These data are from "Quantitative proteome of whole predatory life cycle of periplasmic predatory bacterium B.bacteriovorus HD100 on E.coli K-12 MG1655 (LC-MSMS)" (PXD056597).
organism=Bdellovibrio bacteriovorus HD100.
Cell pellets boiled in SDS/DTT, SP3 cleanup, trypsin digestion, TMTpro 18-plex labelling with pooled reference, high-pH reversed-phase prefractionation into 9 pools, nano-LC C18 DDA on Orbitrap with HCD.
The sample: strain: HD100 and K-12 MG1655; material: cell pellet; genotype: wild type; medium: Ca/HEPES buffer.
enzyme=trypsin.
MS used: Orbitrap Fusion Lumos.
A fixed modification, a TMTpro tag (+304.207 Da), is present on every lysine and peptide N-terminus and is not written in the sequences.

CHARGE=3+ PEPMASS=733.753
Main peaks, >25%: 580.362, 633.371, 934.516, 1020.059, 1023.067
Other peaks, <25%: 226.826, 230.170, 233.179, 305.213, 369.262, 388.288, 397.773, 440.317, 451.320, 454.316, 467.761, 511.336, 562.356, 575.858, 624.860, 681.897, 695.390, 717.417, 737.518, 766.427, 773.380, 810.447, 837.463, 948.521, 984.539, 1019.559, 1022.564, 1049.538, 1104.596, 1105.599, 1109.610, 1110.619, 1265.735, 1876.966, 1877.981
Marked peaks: tag ion = 305.213, b1++ = 369.262, b2++ = 397.773, y1 = 451.320, b3++ = 454.316, y6++ = 467.761, b4++ = 511.336, y2-H2O = 562.356, b5++ = 575.858, y2 = 580.362, b6-NH3++ = 624.860, b6++ = 633.371, b7++ = 681.897, y3 = 695.390, b8++ = 717.417, b1 = 737.518, y4 = 766.427, b10++ = 810.447, y5 = 837.463, y6 = 934.516, y7 = 1049.538, b6 = 1265.735
Best hit: KGLNEDPAADEK
Conf.: very high
Molecular formula: C77[13C]21H162N18[15N]6O31
Theoretical neutral mass: 2198.2364 Da
Cleavages seen: 11 of 11
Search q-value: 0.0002
From protein: Sec-independent protein translocase protein TatA (tatA, Q6MK41)
Residues: 40-51
Species: Bdellovibrio bacteriovorus
Precursor neutral mass: 2198.237 Da
Residues whose order the peaks leave open: none